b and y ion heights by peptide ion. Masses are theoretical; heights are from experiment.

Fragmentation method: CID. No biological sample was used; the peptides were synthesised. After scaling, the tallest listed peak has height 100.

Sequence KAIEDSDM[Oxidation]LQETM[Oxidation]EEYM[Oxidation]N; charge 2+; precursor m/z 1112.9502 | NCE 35
442.266	14	b4
443.159	28	y3
557.293	23	b5
572.202	6	y4
574.269	4	b10^2
638.790	2	b11^2
644.325	11	b6
689.314	4	b12^2
701.245	14	y5
759.352	28	b7
762.831	4	b13^2
827.353	32	b14^2
848.280	23	y6
891.874	16	b15^2
906.387	40	b8
949.328	62	y7
973.406	34	b16^2
1019.471	100	b9
1046.923	59	b17^2
1078.370	65	y8

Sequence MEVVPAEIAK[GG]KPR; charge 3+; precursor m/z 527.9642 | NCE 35
175.119	1	y1
261.090	22	b2
272.172	2	y2
357.224	1	y5^2
360.159	9	b3
400.267	2	y3
413.767	4	y6^2
459.227	9	b4
478.288	2	y7^2
513.806	7	y8^2
562.333	56	y9^2
611.867	27	y10^2
627.317	2	b6
642.405	1	y4
655.860	2	b11^2
661.401	100	y11^2
704.387	3	b12^2
713.442	16	y5
725.922	29	y12^2
756.360	5	b7

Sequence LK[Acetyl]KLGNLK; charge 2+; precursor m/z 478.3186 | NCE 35
147.113	5	y1
260.197	3	y2
284.197	56	b2
336.724	1	y6^2
374.240	3	y3
405.266	45	b7^2
412.292	5	b3
421.777	40	y7^2
431.261	19	y4
525.376	10	b4
544.345	40	y5
582.397	1	b5
672.440	100	y6
696.440	5	b6
809.524	20	b7
842.546	4	y7

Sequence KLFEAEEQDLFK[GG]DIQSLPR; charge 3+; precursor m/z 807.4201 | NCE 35
259.652	1	b4^2
272.172	41	y2
300.677	1	y5^2
357.219	3	y6^2
359.692	2	b6^2
385.256	15	y3
389.255	5	b3
414.732	1	y7^2
424.213	3	b7^2
472.288	72	y4
488.243	3	b8^2
518.297	9	b4
535.801	37	y8^2
545.756	5	b9^2
589.334	16	b5
600.346	70	y5
602.298	7	b10^2
609.336	24	y9^2
665.878	23	y10^2
675.832	6	b11^2
713.430	51	y6
718.377	20	b6
723.391	11	y11^2
787.420	11	y12^2
796.901	19	b12^2
828.457	93	y7
847.420	12	b7
851.942	8	y13^2
854.415	27	b13^2
910.957	27	b14^2
916.463	13	y14^2
951.981	28	y15^2
974.986	21	b15^2
975.478	40	b8
1016.503	7	y16^2
1018.502	26	b16^2
1070.595	33	y8
1075.044	97	b17^2
1090.037	1	y17^2
1090.505	100	b9
1123.571	7	b18^2
1146.579	27	y18^2
1203.589	40	b10
1217.664	20	y9
1330.748	2	y10
1350.658	37	b11
1445.775	4	y11
1573.833	1	y12
1592.796	1	b12
1820.906	1	b14

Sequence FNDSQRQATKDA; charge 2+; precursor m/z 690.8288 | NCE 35
262.119	4	b2
333.177	2	y3
377.146	2	b3
434.225	5	y4
438.702	2	b7^2
502.760	14	y9^2
524.744	8	b9^2
560.273	11	y10^2
588.791	10	b10^2
592.236	5	b5
617.295	13	y11^2
633.320	6	y6
646.305	100	b11^2
748.337	7	b6
789.421	3	y7
876.396	11	b7
917.480	1	y8
947.433	20	b8
1004.512	13	y9
1048.481	21	b9
1119.539	2	y10
1176.576	1	b10

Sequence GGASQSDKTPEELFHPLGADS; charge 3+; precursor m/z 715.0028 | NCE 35
221.077	4	y2
273.119	1	b4
349.135	2	y4
401.178	2	b5
416.693	1	b9^2
465.220	1	b10^2
478.745	1	y9^2
529.741	5	b11^2
543.267	1	y10^2
559.272	7	y6
594.262	12	b12^2
603.237	4	b7
650.804	13	b13^2
656.314	23	y12^2
696.331	12	y7
706.838	3	y13^2
724.339	2	b14^2
731.332	2	b8
770.886	2	y14^2
792.868	23	b15^2
828.399	4	y15^2
832.380	17	b9
841.394	1	b16^2
843.400	21	y8
871.915	15	y16^2
897.936	28	b17^2
926.447	16	b18^2
935.945	6	y17^2
956.484	6	y9
961.966	100	b19^2
979.461	5	y18^2
1019.479	70	b20^2
1058.475	2	b11
1085.526	4	y10
1187.517	2	b12
1311.622	1	y12

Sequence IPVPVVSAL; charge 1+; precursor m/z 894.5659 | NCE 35
310.213	4	b3
389.239	3	y4
407.265	1	b4
506.334	16	b5
585.361	100	y6
605.402	33	b6
684.429	10	y7
692.434	12	b7
763.471	52	b8
781.482	14	y8

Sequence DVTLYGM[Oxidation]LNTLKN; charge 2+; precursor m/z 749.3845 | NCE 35
261.156	18	y2
316.150	2	b3
374.240	4	y3
429.234	11	b4
475.287	9	y4
589.330	10	y5
591.813	5	y10^2
592.298	27	b5
642.337	38	y11^2
649.319	9	b6
683.358	43	b12^2
691.871	40	y12^2
702.414	10	y6
796.355	3	b7
849.450	7	y7
906.471	35	y8
909.439	16	b8
1023.482	6	b9
1069.535	31	y9
1124.529	17	b10
1182.619	6	y10
1237.613	100	b11
1283.666	1	y11
1365.708	6	b12

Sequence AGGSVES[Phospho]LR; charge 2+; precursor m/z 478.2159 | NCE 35
175.119	15	y1
186.087	9	b3
273.119	24	b4
288.203	22	y2
342.160	14	y5^2
372.188	41	b5
385.676	5	y6^2
414.187	54	y7^2
442.697	37	y8^2
455.201	76	y3
501.230	12	b6
584.244	100	y4
668.229	2	b7
683.312	80	y5
770.344	19	y6
781.313	3	b8
827.366	19	y7
884.387	3	y8

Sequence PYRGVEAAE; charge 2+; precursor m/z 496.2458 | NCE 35
148.060	15	y1
219.098	27	y2
237.627	2	b4^2
261.123	2	b2
287.161	3	b5^2
290.135	7	y3
351.682	39	b6^2
366.188	3	y7^2
387.201	77	b7^2
417.224	14	b3
419.177	9	y4
422.719	89	b8^2
447.719	6	y8^2
474.246	48	b4
518.246	2	y5
573.314	22	b5
575.267	4	y6
702.357	44	b6
731.368	10	y7
773.394	69	b7
844.431	100	b8
894.432	4	y8

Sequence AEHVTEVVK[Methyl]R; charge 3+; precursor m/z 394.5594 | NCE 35
175.119	4	y1
201.087	7	b2
208.653	4	y3^2
258.187	21	y4^2
317.230	2	y2
338.146	9	b3
373.232	12	y6^2
416.298	4	y3
422.766	34	y7^2
437.214	2	b4
491.296	100	y8^2
555.817	5	y9^2
667.305	4	b6
745.457	4	y6